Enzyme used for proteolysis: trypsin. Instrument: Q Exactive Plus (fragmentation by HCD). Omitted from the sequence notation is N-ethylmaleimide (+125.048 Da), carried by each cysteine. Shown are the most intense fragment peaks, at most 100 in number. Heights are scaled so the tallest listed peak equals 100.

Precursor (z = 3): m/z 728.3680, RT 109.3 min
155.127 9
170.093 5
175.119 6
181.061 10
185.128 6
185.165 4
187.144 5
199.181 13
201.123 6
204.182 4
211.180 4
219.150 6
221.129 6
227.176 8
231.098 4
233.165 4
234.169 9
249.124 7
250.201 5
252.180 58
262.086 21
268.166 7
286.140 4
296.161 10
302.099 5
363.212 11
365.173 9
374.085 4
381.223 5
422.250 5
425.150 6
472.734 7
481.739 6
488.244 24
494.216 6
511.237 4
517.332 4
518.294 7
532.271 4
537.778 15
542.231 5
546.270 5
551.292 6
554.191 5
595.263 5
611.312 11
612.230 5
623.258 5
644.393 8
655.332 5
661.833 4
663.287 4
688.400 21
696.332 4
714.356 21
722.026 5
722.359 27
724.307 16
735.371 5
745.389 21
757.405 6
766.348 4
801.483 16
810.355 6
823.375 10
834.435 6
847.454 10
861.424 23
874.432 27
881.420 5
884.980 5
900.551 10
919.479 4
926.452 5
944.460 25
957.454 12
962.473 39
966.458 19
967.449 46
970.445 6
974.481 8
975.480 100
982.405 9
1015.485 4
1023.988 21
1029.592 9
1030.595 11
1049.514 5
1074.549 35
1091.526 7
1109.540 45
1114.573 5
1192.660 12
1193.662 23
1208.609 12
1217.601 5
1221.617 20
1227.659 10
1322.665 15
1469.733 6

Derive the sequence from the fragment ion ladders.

The 3+ precursor at m/z 728.3680 corresponds to a neutral mass of 2182.082 Da.

y series from the C-terminal end, starting value H2O + H+ (19.018):
y1 155.127: +136.109 = K(+8.01)
y2 252.180: +97.053 = P
y3 381.223: +129.043 = E
y4 517.332: +136.109 = K(+8.01)
y5 745.389: +228.057 = C(+125.05)
y6 874.432: +129.043 = E
y7 975.480: +101.048 = T
y8 1074.549: +99.069 = V
y9 1221.617: +147.068 = F
y10 1322.665: +101.048 = T
y11 1469.733: +147.068 = F
Going from the last y ion to the whole peptide (MH+): 713.36 = a gap, not read here

b ladder from the N-terminus, baseline proton = 1.007:
b? 250.201: +249.194 = a gap, not read here
b? 422.250: +172.049 = possibly D + G (order not shown)
b? 551.292: +129.042 = E
b? 714.356: +163.064 = Y
b? 861.424: +147.068 = F
b? 962.473: +101.049 = T
b? 1109.540: +147.067 = F
b? 1208.609: +99.069 = V

Result: (249.194 Da)(172.049 Da)EYFTFVTECK(+8)EPK(+8), incomplete where a mass is shown.

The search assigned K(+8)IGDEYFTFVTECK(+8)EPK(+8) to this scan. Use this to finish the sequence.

K(+8)I accounts for the 249.194 gap (calc. 249.193).
GD accounts for the 172.049 gap (calc. 172.048).
The peptide's calculated mass is 2182.072 Da.

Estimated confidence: confident
Marked peaks:
- y7, 975.480
- y2, 252.180
- y15(2+), 967.449
- b9, 1109.540
- b8, 962.473
- y8, 1074.549
- y6, 874.432
- precursor-H2O(3+), 722.359
- b8-H2O, 944.460
- y7(2+), 488.244
- b7, 861.424
- b6, 714.356
- y5, 745.389
- y16(2+), 1023.988
- y9, 1221.617
- b15(2+), 966.458
- y10, 1322.665
- y8(2+), 537.778
- b10, 1208.609
- y9(2+), 611.312
- y3-H2O, 363.212
- int(CK(+8)), 365.173
- y1, 155.127
- y2-H2O, 234.169
- b9-H2O, 1091.526
- b8-H2O(2+), 472.734
- int(FT), 249.124
- b8(2+), 481.739
- y11, 1469.733
- int(ECK(+8)), 494.216
- int(VT), 201.123
- b5, 551.292
- int(FT-CO), 221.129
- y3, 381.223
- b4, 422.250
- b11(2+), 655.332
- int(ECK(+8)E), 623.258
- b9-H2O(2+), 546.270
- int(TECK(+8)), 595.263
- y11(2+), 735.371
- int(GDE), 302.099
- y13(2+), 881.420
- b2, 250.201
- y10(2+), 661.833
- int(TE), 231.098
- y16-NH3(2+), 1015.485
- y4, 517.332
- int(IGD), 286.140